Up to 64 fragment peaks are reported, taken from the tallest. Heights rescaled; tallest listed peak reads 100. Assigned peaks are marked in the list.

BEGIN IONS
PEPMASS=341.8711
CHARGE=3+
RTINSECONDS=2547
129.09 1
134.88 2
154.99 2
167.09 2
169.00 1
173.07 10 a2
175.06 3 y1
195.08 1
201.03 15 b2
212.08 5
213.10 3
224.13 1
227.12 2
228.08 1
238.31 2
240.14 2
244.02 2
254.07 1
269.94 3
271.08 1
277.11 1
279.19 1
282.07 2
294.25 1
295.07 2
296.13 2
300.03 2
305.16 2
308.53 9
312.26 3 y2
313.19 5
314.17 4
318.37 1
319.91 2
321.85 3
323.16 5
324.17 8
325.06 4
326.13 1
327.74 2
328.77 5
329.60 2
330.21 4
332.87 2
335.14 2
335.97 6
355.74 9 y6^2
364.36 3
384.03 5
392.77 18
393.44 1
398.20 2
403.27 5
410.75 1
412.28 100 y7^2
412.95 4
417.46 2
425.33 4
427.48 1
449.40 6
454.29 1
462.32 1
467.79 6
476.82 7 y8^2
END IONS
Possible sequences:
- AELTALLHR [99%]
Monoisotopic mass: 1022.5873 Da | Error: +4.1 ppm | Intensity explained: 46% | Bonds covered: 5 of 8 | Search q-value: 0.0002 | Source protein: Ornithine carbamoyltransferase (BAE27_13305, A0A1E7YJZ5) | Protein positions: 16-24 | Organism: Acidithiobacillus caldus

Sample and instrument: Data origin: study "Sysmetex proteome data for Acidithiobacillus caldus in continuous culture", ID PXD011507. Source organism: Acidithiobacillus caldus. Acetone-precipitated proteins dissolved in urea/thiourea, reduced with DTT, alkylated with iodoacetamide, digested with LysC then trypsin, desalted on STAGE tips; nano-LC with a 180 min gradient, Orbitrap MS/MS, positive mode, data-dependent acquisition. Enzyme used for proteolysis: trypsin. Spectra from LTQ Orbitrap Elite, fragmentation method CID. Fragments were measured at unit resolution, so match them within 0.5 m/z.